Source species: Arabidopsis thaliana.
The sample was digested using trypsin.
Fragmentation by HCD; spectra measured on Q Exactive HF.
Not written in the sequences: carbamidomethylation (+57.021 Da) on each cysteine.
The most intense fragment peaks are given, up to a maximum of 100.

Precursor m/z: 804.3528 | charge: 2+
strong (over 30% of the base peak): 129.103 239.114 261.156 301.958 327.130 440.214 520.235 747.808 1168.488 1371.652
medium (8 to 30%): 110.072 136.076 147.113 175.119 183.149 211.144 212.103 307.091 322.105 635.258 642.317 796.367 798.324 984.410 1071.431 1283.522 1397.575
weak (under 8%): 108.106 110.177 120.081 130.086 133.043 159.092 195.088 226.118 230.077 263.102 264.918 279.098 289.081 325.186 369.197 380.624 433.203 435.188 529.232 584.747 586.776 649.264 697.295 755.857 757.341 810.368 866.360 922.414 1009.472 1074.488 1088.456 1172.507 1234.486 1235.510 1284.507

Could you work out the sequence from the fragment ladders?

The precursor ion at m/z 804.3528 carries charge 2+, so its neutral mass is 1606.691 Da.

y ladder, read from the C-terminal end, beginning with water plus a proton (19.018):
y1 147.113: +128.095 = K
y2 261.156: +114.043 = N
y4 433.203: +172.047 = possibly D + G (order not shown)
y5 520.235: +87.032 = S
y6 635.258: +115.023 = D
y7 798.324: +163.066 = Y
y8 984.410: +186.086 = W
y9 1071.431: +87.021 = S
y10 1168.488: +97.057 = P
y11 1283.522: +115.034 = D
y12 1397.575: +114.053 = N
MH+ exceeds the last y ion by 210.12, corresponding to possibly L/I + P (order not shown)

We read the b series from the N-terminus, starting from a proton (1.007):
b2 211.144: +210.137 = possibly L/I + P (order not shown)
b3 325.186: +114.042 = N
b4 440.214: +115.028 = D
b? 810.368: +370.154 = a gap that this step does not resolve
b? 1088.456: +278.088 = possibly D + Y, or M + M(+15.99) (order not shown)

The steps fix [210.137 Da]NDPSWYDS[172.047 Da]NK, where a mass stands for residues that they leave open.

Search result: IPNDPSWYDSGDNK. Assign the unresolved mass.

210.137: IP, 210.137 by calculation
172.047: GD, 172.048 by calculation
Its calculated mass is 1606.690 Da, and the precursor gives 1606.691.

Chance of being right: 99%
Assignments: internal PND 327.13, y10 1168.49, b4 440.21, y13(2+) 747.81, y2 261.16, y5 520.24, y1-H2O 129.10, Imm-Y 136.08, internal PN 212.10, y12 1397.58, a2 183.15, y7 798.32, y11 1283.52, y6 635.26, y9 1071.43, y1 147.11, y8 984.41, b2 211.14, y1-NH3 130.09, b9 1088.46, internal YD 279.10, internal PNDPSW 697.30, Imm-W 159.09, y10(2+) 584.75, b7 810.37, internal PSWYD 649.26, y4 433.20, internal ND 230.08, b3 325.19